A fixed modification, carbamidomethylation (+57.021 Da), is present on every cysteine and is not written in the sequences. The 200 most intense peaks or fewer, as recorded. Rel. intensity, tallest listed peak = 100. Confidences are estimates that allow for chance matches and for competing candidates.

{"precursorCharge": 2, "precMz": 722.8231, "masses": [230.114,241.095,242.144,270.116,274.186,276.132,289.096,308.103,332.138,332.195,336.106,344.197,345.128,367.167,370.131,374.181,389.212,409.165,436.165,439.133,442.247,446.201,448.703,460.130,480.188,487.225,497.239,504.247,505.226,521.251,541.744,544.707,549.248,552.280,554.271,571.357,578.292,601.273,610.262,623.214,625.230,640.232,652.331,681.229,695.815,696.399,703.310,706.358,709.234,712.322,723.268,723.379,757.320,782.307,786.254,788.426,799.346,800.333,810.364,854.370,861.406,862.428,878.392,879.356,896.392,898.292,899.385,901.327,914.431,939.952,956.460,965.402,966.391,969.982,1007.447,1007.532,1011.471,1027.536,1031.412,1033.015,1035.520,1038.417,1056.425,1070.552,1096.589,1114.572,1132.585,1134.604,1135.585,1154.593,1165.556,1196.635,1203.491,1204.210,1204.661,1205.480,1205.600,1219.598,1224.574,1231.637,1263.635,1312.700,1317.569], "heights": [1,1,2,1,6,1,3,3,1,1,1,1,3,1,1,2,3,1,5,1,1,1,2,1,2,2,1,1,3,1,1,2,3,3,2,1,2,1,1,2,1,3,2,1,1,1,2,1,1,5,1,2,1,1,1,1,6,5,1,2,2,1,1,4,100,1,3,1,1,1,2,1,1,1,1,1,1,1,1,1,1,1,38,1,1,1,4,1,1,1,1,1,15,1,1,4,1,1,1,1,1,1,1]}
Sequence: GAIFCPSCYDVR
Probability correct: 99%
Calculated monoisotopic mass: 1443.6275 Da; Share of listed intensity explained: 62%; Backbone bonds with an ion: 8 of 11; Taxon: Mus musculus
Labelled peaks: 274.186 y_2, 308.103 int FC, 332.195 int AIF, 389.212 b_4, 448.703 y_7²⁺, 521.251 a_5, 549.248 b_5, 552.280 y_4, 623.214 int PSCYD, 712.322 y_5, 782.307 y_6-NH3, 799.346 y_6, 878.392 y_7-H2O, 879.356 y_7-NH3, 896.392 y_7, 1038.417 b_9-H2O, 1056.425 b_9, 1203.491 y_9

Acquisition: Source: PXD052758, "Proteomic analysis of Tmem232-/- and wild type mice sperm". The sample was sourced from Mus musculus. Recorded for this sample: material: sperm from caudal epididymis; time: 8 weeks old; multiplexed genotypes: Tmem232 knockout and wild type. Protease used: trypsin. Which instrument? timsTOF Pro. Charge deconvolution was applied to those fragments whose charge was readable.